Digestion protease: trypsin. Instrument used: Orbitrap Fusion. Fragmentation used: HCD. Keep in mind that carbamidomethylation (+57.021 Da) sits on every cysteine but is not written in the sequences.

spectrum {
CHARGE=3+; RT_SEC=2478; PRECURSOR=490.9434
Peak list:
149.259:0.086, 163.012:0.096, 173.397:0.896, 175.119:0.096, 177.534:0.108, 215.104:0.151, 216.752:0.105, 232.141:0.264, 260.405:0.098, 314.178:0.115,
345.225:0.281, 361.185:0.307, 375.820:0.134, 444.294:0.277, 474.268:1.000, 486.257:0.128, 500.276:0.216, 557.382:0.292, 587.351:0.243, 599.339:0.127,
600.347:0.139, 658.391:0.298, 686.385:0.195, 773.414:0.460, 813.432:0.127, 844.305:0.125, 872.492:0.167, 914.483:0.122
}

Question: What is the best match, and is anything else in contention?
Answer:
1. LASDLVVDAIIEGR	99%

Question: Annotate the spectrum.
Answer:
y1: 175.119
internal VD: 215.104
y2: 232.141
y3: 361.185
y4: 474.268
b5: 500.276
y5: 587.351
b6: 599.339
y11++: 600.347
y6: 658.391
y7: 773.414
b8: 813.432
y8: 872.492

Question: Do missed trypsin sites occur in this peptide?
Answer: No missed sites.

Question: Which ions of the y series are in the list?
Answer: y1, y2, y3, y4, y5, y6, y7, y8 and y11.